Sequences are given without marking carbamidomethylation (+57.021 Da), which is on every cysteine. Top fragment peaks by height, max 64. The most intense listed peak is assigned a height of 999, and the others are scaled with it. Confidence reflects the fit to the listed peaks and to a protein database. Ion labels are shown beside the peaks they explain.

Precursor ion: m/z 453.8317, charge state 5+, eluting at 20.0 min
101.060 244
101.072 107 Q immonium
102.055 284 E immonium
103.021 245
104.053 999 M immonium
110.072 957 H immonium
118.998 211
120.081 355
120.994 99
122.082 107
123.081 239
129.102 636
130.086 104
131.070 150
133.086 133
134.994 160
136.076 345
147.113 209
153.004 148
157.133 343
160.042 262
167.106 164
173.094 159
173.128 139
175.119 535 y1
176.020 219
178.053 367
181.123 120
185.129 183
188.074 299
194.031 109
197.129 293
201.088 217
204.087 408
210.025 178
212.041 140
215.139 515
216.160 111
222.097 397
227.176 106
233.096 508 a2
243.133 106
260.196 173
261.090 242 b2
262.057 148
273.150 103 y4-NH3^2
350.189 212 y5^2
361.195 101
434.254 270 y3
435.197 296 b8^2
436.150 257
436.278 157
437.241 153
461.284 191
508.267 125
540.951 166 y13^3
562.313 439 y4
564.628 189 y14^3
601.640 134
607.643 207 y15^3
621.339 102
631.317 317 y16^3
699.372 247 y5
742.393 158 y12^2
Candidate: MELAEAHSARDELLHQMKR [0.99]
Formula: C94H157N31O30S2; Precursor error: +3.0 ppm; Share of listed intensity explained: 39%; Bonds covered: 11 of 18; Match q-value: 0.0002; Protein: Bridge-like lipid transfer protein family member 3B (Bltp3b, A2RSJ4); Position in protein: 1436-1454; Taxon: Mus musculus; Observed mass: 2264.122 Da

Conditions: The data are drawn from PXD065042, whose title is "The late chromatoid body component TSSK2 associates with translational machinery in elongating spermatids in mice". Taxon: Mus musculus. Sample details: strain: C57BL/6; material: testis lysate; treatment: anti-TSSK2 immunoprecipitation; extract: co-immunoprecipitation on Protein G beads. Proteins were proteolysed with trypsin. The peptide ions were fragmented by HCD; the mass spectrometer was Q Exactive HF.